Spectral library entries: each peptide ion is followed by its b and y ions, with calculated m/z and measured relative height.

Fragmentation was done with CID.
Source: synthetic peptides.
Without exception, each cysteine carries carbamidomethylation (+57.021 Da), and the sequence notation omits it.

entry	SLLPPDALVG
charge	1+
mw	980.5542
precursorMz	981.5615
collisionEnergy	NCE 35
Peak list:
668.361, 10000 y7
694.377, 1000 b7
781.445, 1500 y8
807.461, 2600 b8
906.529, 4800 b9

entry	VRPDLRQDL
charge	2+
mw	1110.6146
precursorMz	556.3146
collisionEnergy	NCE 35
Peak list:
256.177, 1200 b2
369.224, 700 b6^2
375.187, 100 y3
428.730, 700 y7^2
433.254, 500 b7^2
468.257, 10000 b4
490.767, 8301 b8^2
506.780, 300 y8^2
531.289, 1100 y4
581.341, 300 b5
644.373, 8501 y5
737.442, 200 b6
856.452, 2900 y7

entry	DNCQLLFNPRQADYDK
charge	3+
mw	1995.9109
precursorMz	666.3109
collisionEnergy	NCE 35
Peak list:
230.077, 500 b2
390.108, 700 b3
425.203, 800 y3
496.743, 3701 y8^2
518.166, 500 b4
553.765, 3701 y9^2
611.267, 200 y5
627.299, 4600 y10^2
629.803, 600 b10^2
631.250, 2000 b5
683.841, 10000 y11^2
693.833, 100 b11^2
729.351, 200 b12^2
739.326, 400 y6
740.383, 6899 y12^2
744.334, 900 b6
786.865, 500 b13^2
804.412, 8301 y13^2
868.396, 300 b14^2
884.428, 6499 y14^2
891.403, 800 b7
895.427, 100 y7
925.910, 400 b15^2
1005.446, 400 b8

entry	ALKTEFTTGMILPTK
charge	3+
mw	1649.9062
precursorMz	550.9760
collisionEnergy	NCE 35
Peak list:
313.223, 952 b3
345.213, 5239 y3
351.715, 1428 y6^2
380.225, 1428 y7^2
396.219, 1428 b7^2
430.749, 4761 y8^2
446.742, 1904 b8^2
458.297, 10000 y4
475.253, 1428 b9^2
481.273, 952 y9^2
540.773, 4285 b10^2
543.314, 1428 b5
571.381, 8096 y5
597.315, 8096 b11^2
653.857, 5239 b12^2
690.382, 1428 b6
702.422, 4285 y6
733.900, 2380 y13^2
752.908, 476 b14^2
759.443, 6665 y7
791.430, 2380 b7
860.491, 1428 y8
892.477, 952 b8
949.499, 952 b9
1080.539, 476 b10